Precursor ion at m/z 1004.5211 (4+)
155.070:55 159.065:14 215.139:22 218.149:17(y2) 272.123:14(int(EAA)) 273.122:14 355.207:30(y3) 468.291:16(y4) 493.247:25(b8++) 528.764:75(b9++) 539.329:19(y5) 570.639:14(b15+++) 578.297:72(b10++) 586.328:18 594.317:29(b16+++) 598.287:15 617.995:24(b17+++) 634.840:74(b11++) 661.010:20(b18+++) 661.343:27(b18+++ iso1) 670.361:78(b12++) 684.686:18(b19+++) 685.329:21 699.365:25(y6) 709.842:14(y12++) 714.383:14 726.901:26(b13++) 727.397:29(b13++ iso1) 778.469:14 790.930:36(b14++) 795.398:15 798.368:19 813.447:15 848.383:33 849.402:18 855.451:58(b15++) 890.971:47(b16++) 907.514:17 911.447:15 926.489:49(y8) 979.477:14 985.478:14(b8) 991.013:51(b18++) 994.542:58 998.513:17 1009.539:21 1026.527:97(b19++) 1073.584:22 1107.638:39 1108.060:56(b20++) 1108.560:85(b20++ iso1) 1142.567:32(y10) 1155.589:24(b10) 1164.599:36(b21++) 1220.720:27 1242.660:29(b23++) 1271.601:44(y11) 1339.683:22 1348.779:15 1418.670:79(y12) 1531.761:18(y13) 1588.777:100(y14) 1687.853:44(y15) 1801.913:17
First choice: TDLRFQSHAVLALQEAAEAYLVGLFEDTNLC(cam)AIHAK [90%]
Molecular formula: C179H280N48O55S | Calculated monoisotopic mass: 4014.0309 Da | Error: +6.1 ppm | Explained intensity: 73% | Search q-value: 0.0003

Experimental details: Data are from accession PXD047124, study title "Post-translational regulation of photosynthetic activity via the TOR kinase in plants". The sample was taken from Nicotiana benthamiana. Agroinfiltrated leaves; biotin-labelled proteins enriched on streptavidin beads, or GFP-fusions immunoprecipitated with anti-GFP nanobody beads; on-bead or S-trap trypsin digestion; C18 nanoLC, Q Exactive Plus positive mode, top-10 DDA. The sample: material: leaf; treatment: vehicle (DMSO). Proteins were cut into peptides with trypsin. Peptide fragmentation: HCD.